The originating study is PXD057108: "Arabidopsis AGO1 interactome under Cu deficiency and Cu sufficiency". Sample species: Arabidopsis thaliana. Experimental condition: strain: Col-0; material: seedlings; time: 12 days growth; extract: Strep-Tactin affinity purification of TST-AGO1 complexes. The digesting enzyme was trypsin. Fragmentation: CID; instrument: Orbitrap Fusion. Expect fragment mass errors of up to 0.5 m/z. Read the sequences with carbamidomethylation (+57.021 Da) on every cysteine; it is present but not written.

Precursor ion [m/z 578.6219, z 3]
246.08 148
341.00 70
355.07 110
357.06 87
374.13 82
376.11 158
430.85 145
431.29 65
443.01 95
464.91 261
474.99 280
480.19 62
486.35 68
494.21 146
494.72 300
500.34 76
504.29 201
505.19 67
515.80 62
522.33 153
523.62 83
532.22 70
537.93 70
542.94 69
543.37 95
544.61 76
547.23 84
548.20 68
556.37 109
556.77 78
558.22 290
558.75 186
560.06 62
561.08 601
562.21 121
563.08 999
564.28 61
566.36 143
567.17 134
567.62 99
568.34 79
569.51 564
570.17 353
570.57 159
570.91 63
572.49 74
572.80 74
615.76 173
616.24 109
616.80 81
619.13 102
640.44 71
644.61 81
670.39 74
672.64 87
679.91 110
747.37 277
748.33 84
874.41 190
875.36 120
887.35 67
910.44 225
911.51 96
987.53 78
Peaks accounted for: {"y3 +NSR": 376.11, "y5 +GA": 504.29, "y6 +D": 619.13, "y8 +GA": 747.37, "y8(2+)": 374.13, "y9(2+) +I": 430.85, "y10(2+) +V": 480.19, "y11(2+) +A": 515.80, "b8": 874.41, "b9 +I": 987.53, "b9(2+)": 494.72, "b11(2+) +GA": 558.22, "b12(2+) +D": 615.76, "b13(2+) +G": 644.61, "b14(2+) +A": 679.91, "precursor-18(3+)": 572.80, "y5 M+1": 505.19, "y8 M+1": 748.33, "b8 M+1": 875.36}
Top candidate: KTMEVDAVIGADGANSR (very strong, 99%)
Modified residues: none; Chemical formula: C70H120N22O27S; Theoretical neutral mass: 1732.8414 Da; Precursor error: +1.4 ppm; Residues the ladder does not order: K1-D6, G10-A11, N15-R17